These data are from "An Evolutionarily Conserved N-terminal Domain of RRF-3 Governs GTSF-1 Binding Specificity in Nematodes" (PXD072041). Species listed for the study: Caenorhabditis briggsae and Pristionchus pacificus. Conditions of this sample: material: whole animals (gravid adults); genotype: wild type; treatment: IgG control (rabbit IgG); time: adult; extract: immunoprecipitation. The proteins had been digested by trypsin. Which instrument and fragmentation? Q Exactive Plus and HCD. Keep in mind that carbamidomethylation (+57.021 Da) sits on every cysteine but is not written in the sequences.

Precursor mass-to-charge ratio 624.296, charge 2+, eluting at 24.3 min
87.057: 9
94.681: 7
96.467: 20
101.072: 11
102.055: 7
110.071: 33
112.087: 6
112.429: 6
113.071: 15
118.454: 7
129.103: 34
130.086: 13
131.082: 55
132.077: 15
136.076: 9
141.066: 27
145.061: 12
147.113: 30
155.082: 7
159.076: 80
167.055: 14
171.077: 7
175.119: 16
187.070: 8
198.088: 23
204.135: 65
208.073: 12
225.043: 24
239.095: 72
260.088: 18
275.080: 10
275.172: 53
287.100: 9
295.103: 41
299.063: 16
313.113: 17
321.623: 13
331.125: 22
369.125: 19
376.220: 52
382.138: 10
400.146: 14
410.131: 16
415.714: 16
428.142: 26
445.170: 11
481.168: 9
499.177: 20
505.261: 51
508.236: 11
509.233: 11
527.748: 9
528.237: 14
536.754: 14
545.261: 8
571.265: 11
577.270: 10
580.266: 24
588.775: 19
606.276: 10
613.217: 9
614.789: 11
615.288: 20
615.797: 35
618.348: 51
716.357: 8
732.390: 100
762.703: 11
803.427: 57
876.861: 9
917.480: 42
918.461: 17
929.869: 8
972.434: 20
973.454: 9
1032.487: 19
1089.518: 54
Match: ASGDNANLETAGK
Reliability: near certain, 99%
Other contenders: -
Monoisotopic mass: 1246.5790 Da
Share of listed intensity explained: 62%
From protein: Pgp-9 (WBGene00096839, A0A2A6CBD8)
Residues: 901-913
Taxon: Pristionchus pacificus
Observed mass: 1246.577 Da
Order not fixed by the main ion series: none
Annotation:
87.057: Imm-N
102.055: Imm-E
129.103: y1-H2O+
130.086: y1-NH3+
131.082: a2+
141.066: b2-H2O+
145.061: int(SG)
147.113: y1+
159.076: b2+
198.088: b3-H2O+
204.135: y2+
260.088: int(SGD)
275.172: y3+
287.100: int(GDN)
313.113: b4-H2O+
331.125: b4+
376.220: y4+
428.142: b5-NH3+
445.170: b5+
499.177: b6-NH3+
505.261: y5+
508.236: y10-NH3++
536.754: y11-NH3++
545.261: y11++
580.266: y12-NH3++
588.775: y12++
613.217: b7-NH3+
615.288: precursor-H2O++
618.348: y6+
732.390: y7+
803.427: y8+
917.480: y9+
1032.487: y10+
1089.518: y11+